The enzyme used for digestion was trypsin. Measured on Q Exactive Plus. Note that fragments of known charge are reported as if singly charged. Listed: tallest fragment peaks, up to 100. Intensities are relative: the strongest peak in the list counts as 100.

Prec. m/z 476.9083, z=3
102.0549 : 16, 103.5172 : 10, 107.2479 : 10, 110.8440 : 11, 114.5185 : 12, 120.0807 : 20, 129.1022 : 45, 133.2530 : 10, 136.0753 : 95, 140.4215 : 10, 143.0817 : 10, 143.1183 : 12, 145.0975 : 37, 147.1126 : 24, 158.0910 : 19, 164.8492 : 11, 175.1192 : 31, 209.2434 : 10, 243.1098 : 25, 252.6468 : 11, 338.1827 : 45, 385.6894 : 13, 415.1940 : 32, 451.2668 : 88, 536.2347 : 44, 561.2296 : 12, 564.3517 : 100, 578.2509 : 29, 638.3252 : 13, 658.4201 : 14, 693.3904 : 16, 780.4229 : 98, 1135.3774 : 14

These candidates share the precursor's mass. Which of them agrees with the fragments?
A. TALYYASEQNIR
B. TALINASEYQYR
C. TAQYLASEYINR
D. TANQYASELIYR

D (TANQYASELIYR). Per candidate, the matched b and y ions number 1 for A, 2 for B, 1 for C and 7 for D.

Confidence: 99%
Fragment ions: {"immonium E": 102.0549, "immonium Y": 136.0753, "a2": 145.0975, "y1-NH3": 158.0910, "y1": 175.1192, "int. NQ": 243.1098, "y2": 338.1827, "b4": 415.1940, "y3": 451.2668, "b5-NH3": 561.2296, "y4": 564.3517, "y5": 693.3904, "y6": 780.4229}